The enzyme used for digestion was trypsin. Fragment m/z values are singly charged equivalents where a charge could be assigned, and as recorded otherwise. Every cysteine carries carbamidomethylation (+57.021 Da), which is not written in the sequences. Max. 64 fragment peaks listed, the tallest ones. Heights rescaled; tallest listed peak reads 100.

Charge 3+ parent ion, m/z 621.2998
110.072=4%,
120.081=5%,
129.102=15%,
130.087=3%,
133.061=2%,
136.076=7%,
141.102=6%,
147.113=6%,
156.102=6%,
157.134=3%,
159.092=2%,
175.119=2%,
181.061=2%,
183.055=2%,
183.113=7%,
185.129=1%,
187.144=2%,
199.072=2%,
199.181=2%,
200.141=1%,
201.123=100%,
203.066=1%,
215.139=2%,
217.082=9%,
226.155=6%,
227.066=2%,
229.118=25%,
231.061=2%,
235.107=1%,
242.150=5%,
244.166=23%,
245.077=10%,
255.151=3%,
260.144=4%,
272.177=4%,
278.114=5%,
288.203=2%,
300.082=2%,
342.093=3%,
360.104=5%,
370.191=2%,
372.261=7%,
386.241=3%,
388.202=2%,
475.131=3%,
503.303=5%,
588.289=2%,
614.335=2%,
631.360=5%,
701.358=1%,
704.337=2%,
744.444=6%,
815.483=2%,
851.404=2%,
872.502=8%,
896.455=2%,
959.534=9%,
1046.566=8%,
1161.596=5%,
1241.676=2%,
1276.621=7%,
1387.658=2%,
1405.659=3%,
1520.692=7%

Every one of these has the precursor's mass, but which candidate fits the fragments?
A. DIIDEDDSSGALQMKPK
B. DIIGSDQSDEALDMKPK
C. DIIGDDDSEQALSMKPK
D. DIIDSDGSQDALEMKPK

(A)

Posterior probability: 0.98
Identified fragments: y1-H2O (129.102); y1-NH3 (130.087); y1 (147.113); AL-CO internal (157.134); AL internal (185.129); a2 (201.123); DS internal (203.066); DE-CO internal (217.082); y2-H2O (226.155); DE-H2O internal (227.066); b2 (229.118); DD internal (231.061); LQ internal (242.150); y2 (244.166); DE internal (245.077); MK internal (260.144); DED-H2O internal (342.093); DED internal (360.104); y3 (372.261); QMK internal (388.202); DEDD internal (475.131); y4 (503.303); y5-NH3 (614.335); y5 (631.360); y6 (744.444); y7 (815.483); y8 (872.502); y9 (959.534); y10 (1046.566); y11 (1161.596); y12 (1276.621); y13-H2O (1387.658); y13 (1405.659); y14 (1520.692)